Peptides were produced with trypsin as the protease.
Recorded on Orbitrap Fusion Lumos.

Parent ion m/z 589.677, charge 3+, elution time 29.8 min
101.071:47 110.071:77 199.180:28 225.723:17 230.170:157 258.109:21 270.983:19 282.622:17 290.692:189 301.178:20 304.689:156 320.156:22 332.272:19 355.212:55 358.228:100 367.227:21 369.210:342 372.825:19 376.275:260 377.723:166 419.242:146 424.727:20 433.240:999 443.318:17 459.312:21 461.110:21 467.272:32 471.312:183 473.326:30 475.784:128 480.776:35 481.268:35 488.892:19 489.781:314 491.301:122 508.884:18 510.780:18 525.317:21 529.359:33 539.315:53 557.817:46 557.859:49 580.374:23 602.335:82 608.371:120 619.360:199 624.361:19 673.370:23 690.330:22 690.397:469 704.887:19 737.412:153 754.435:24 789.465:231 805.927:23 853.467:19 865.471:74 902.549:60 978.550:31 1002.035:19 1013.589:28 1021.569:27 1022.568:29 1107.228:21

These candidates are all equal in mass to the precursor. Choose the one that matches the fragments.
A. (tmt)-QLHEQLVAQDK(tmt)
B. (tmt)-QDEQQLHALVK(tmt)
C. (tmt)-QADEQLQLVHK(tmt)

A, (tmt)-QLHEQLVAQDK(tmt).

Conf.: 0.99
Fragment matches: Imm-Q (101.071) | Imm-H (110.071) | intact tag (230.170) | internal EQ (258.109) | y(3)-H2O++ (301.178) | b(3)++ (304.689) | b(1) (358.228) | b(4)++ (369.210) | y(1) (376.275) | b(5)-NH3++ (424.727) | b(5)++ (433.240) | a(2) (443.318) | b(2) (471.312) | b(6)-H2O++ (480.776) | b(6)-NH3++ (481.268) | b(6)++ (489.781) | y(2) (491.301) | b(7)++ (539.315) | a(3) (580.374) | y(3)-NH3 (602.335) | b(3) (608.371) | y(3) (619.360) | y(4)-NH3 (673.370) | y(4) (690.397) | b(4) (737.412) | y(5) (789.465) | b(5) (865.471) | y(6) (902.549) | b(6) (978.550) | y(7)-NH3 (1013.589)